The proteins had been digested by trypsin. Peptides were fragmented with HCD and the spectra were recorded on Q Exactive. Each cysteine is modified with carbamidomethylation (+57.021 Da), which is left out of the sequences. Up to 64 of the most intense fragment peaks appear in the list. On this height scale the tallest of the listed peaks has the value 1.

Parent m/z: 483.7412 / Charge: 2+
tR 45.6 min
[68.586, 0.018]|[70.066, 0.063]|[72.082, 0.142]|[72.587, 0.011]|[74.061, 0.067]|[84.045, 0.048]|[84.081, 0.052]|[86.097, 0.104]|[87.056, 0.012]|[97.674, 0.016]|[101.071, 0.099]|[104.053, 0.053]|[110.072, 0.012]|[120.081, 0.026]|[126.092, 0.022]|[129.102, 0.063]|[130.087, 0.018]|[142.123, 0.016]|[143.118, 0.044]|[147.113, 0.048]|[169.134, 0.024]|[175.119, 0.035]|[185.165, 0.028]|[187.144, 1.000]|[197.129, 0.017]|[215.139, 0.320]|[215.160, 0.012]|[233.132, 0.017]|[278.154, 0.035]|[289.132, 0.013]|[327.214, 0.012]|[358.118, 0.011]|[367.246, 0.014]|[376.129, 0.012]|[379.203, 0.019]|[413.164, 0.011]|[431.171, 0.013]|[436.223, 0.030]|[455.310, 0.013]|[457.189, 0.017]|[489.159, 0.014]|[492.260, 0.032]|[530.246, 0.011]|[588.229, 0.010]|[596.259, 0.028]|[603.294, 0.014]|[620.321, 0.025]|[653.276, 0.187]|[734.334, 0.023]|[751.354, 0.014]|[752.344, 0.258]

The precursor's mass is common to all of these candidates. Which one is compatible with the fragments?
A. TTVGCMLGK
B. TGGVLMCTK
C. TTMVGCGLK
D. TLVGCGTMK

Answer D: TLVGCGTMK. The b and y ion matches total 1 for A, 1 for B, 1 for C and 8 for D.

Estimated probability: 99%
Annotation: 147.113 is y1 +K, 278.154 is y2 +M, 379.203 is y3 +T, 436.223 is y4 +G, 596.259 is y5 +C, 653.276 is y6 +G, 752.344 is y7 +V, 215.139 is b2 +TL, 129.102 is y1-H2O, 130.087 is y1-NH3, 734.334 is y7-H2O, 197.129 is b2-H2O, 74.061 is a1, 187.144 is a2, 376.129 is internal-GCGT, 72.082 is Imm-V, 84.081 is Imm-K-NH3, 86.097 is Imm-L/I, 104.053 is Imm-M